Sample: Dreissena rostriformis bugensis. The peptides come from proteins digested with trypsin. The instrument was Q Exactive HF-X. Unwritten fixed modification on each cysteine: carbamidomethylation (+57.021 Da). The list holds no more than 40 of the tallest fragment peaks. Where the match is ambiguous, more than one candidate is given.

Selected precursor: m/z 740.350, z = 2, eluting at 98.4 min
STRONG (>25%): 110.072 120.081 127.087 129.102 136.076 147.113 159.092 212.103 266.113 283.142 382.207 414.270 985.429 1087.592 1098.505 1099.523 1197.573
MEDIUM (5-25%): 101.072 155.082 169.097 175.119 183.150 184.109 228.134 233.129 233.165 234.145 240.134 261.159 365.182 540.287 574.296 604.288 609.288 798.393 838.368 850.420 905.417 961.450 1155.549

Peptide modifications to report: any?
The answer is no.

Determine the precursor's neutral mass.
A neutral mass of 1478.685 Da follows from (m/z − 1.00728) × 2.

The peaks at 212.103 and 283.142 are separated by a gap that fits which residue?
Gap of 71.039 observed, consistent with residue mass 71.037 for alanine (A).

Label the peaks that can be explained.
imm F 120.08
y1-H2O 129.10
y1 147.11
PA internal 169.10
a2 184.11
b2 212.10
IF-CO internal 233.17
IF internal 261.16
b3-NH3 266.11
b3 283.14
b4-NH3 365.18
b4 382.21
y5 609.29
y7 838.37
y8 985.43
y9 1098.51
y10 1197.57

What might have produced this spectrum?
1. NPAVIFNDADFEK | high, 90%

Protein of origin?
2-aminomuconic semialdehyde dehydrogenase (DPMN_005712, A0A9D4MT96, Dreissena polymorpha), residues 254 to 266.

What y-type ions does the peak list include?
y1, y5, y7, y8, y9 and y10.

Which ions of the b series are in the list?
b2, b3 and b4.